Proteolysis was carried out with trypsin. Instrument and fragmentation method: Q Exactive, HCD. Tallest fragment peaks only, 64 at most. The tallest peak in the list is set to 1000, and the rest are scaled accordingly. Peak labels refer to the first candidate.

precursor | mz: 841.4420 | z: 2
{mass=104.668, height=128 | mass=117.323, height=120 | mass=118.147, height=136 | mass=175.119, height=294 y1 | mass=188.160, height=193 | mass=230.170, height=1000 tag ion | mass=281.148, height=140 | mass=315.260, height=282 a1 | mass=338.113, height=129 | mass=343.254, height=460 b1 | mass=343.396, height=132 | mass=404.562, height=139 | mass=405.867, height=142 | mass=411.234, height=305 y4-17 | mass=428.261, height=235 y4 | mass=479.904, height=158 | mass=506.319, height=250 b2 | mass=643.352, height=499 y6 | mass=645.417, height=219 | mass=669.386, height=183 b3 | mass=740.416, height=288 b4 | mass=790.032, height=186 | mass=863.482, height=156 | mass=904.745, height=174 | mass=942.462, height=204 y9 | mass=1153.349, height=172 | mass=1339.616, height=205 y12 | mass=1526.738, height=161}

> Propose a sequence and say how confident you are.
(tmt)-LYYAPSDSQPGVR
Reliability: confident

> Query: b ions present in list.
b1, b2, b3 and b4.

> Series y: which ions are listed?
y1, y4, y6, y9 and y12.

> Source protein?
Plakophilin-2 (PKP2, A0A5F9CBV1), residues 115 to 127.